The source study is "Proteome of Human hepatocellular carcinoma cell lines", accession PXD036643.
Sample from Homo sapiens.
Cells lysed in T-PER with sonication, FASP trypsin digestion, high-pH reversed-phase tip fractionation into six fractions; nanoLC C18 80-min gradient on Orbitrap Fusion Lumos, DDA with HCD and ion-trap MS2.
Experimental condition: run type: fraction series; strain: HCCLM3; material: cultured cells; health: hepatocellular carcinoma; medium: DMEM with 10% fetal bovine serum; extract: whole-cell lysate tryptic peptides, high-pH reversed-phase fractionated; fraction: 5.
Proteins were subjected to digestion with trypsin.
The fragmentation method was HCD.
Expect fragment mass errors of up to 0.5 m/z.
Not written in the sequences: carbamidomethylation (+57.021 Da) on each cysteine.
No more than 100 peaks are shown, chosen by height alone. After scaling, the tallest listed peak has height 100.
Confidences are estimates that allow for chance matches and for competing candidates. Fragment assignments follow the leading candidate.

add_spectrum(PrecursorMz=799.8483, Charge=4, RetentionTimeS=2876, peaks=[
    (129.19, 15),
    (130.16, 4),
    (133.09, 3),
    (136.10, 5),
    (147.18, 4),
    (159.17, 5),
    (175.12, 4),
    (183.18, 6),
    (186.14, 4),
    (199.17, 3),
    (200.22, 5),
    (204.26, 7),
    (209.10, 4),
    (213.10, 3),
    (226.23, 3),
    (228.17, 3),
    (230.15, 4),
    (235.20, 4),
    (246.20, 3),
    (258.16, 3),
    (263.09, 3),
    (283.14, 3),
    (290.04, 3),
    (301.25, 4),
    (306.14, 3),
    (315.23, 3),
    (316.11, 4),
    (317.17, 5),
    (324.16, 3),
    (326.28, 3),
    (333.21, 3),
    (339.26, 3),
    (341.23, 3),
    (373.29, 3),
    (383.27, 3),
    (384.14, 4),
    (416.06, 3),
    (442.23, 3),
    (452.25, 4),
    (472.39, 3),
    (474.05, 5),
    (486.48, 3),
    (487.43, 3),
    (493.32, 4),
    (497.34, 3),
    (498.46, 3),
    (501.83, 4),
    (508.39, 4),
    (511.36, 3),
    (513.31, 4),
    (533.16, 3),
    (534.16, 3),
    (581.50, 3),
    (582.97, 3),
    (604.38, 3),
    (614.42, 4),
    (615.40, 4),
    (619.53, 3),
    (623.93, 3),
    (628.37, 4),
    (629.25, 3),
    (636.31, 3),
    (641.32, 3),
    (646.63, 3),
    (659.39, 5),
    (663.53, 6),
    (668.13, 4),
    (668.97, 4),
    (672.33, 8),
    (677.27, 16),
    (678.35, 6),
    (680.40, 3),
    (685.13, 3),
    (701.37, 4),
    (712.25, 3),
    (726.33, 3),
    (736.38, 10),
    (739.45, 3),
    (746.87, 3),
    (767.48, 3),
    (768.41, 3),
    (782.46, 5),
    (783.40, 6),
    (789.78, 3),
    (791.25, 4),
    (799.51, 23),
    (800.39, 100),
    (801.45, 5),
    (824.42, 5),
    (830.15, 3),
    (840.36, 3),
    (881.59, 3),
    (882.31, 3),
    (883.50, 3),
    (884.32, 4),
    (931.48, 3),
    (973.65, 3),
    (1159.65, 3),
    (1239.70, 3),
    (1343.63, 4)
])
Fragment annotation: 147.18 -> y1 +K | 204.26 -> y2 +G | 333.21 -> y3 +E | 493.32 -> y4 +C | 677.27 -> y6 +PS | 824.42 -> y7 +F | 881.59 -> y8 +G | 1159.65 -> y10 +DY | 228.17 -> b2 +KV | 659.39 -> b5 +MWN | 129.19 -> y1-H2O | 186.14 -> y2-H2O | 315.23 -> y3-H2O | 341.23 -> b3-H2O | 641.32 -> b5-H2O | 200.22 -> a2 | 136.10 -> Y immonium | 159.17 -> W immonium | 678.35 -> y6 isotope
Putative peptide: KVMWNTAVHSEFM[Oxidation]HDHADYGFPSCEGK (good, 90%); else KVM[Oxidation]WNTAVHSEFMHDHADYGFPSCEGK (speculative, 10%)
These differ only in where the modification sits.
Modified residues: oxidation on M13
Molecular formula: C140H198N38O43S3
Cleavages seen: 10 of 26
From protein: Glutathione reductase, mitochondrial (GSR, P00390)
Position in protein: 111-137
Species: Homo sapiens
Measured neutral mass: 3195.364 Da
Order not shown by the fragments: K1-V2, M3-N5, T6-A17, D18-Y19, P22-S23